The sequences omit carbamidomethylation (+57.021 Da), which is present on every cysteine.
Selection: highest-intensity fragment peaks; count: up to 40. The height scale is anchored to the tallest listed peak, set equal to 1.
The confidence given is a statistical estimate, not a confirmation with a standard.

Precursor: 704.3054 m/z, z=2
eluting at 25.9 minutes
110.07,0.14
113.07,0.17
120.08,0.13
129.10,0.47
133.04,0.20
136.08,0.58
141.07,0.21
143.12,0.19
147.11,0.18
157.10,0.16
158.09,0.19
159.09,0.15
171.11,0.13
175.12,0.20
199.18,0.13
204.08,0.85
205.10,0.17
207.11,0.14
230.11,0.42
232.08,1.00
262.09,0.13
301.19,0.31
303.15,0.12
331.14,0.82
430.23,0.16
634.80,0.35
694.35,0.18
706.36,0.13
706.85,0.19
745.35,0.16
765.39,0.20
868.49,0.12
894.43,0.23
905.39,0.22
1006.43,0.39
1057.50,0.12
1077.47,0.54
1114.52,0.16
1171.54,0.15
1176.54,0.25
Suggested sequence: CAVATCWEEGPK
How sure: 99%
Mods: only the fixed ones
Chemical formula: C59H90N16O20S2
Mass error: +0.3 ppm
Matched intensity: 58%
Bond coverage: 8 of 11
Neutral mass: 1406.596 Da
Residues whose order the peaks leave open: C1-A2, W7-E8, G10-P11
Peak annotations:
y1-H2O: 129.10
a1: 133.04
internal-AV-CO: 143.12
y1: 147.11
imm. W: 159.09
internal-AV: 171.11
a2: 204.08
b2: 232.08
internal-TC: 262.09
y3: 301.19
a3: 303.15
b3: 331.14
y4: 430.23
y6: 745.35
y7: 905.39
y8: 1006.43
y9: 1077.47
y10: 1176.54

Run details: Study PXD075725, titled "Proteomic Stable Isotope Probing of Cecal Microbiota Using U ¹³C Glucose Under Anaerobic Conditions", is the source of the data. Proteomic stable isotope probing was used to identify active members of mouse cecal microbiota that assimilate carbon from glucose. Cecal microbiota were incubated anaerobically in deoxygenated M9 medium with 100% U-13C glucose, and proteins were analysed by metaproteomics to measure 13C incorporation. Recorded for this sample: organism: mouse cecal microbiota; treatment: 100% U-13C glucose labelling; medium: deoxygenated M9 medium with 0.3 g/L sodium thioglycolate; setting: anaerobic incubation. The proteins had been digested by trypsin. The instrument was Orbitrap Fusion Lumos, and the fragmentation method was HCD.